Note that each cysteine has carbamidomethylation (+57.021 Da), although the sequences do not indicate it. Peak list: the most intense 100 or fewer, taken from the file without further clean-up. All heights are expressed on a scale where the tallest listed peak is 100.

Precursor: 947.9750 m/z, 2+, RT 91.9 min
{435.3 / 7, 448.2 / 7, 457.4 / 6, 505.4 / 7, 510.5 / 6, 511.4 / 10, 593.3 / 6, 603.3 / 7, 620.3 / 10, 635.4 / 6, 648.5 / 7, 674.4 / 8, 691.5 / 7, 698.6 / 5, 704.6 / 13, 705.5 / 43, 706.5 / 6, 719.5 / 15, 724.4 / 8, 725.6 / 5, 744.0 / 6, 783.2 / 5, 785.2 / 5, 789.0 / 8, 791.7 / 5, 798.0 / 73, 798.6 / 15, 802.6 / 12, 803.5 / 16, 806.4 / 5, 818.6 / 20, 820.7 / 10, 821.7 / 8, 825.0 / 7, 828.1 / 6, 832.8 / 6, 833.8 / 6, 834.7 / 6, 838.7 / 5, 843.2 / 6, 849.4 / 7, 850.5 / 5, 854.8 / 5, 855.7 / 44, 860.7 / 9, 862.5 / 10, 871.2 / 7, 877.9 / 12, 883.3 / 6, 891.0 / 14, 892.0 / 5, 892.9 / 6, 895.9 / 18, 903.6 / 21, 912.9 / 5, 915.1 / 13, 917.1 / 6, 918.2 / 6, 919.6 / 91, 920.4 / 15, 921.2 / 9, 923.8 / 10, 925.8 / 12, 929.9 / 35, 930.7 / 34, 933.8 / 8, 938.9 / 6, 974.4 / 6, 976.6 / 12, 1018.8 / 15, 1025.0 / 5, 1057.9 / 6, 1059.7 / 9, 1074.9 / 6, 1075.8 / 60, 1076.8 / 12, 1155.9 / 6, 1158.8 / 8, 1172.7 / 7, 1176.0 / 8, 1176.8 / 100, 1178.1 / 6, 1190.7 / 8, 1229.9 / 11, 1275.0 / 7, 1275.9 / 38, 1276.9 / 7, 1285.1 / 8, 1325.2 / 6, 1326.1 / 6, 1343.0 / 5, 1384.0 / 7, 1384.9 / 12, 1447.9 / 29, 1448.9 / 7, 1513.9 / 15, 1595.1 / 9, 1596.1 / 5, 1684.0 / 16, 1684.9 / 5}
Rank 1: NADFGDVTGVTLGHEGIGK[Label:13C(6)15N(2)]
Match probability: 0.99
PTMs: a heavy SILAC label on K19 | Error: +2.2 ppm | Cleavages seen: 16 of 18
Labelled peaks: 1176.8 (y12), 919.6 (y9), 798.0 (y16(2+)), 1075.8 (y11), 855.7 (y17(2+)), 705.5 (y7), 1275.9 (y13), 1447.9 (y15), 818.6 (y8), 1684.0 (b17), 803.5 (b8-NH3), 719.5 (b7), 920.4 (y9 iso1), 1018.8 (y10), 1513.9 (b15), 891.0 (y18(2+)), 1076.8 (y11 iso1), 802.6 (b8-H2O), 1384.9 (b14), 976.6 (b10), 620.3 (b6), 511.4 (y5), 820.7 (b8), 1595.1 (y16), 1059.7 (b11-H2O), 724.4 (y15(2+)), 1190.7 (b12), 1158.8 (y12-H2O), 691.5 (a7), 1448.9 (y15 iso1), 505.4 (b5), 1172.7 (b12-H2O), 448.2 (b4), 1276.9 (y13 iso1), 648.5 (y6), 706.5 (y7 iso1), 1684.9 (b17 iso1), 1596.1 (y16 iso1)

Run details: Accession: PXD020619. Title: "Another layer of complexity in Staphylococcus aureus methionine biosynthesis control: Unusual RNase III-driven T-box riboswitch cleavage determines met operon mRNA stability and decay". Organism(s): Staphylococcus aureus subsp. aureus str. Newman. The peptides result from digestion with trypsin. The peptide ions were fragmented by CID. Fragment tolerance: 0.5 m/z.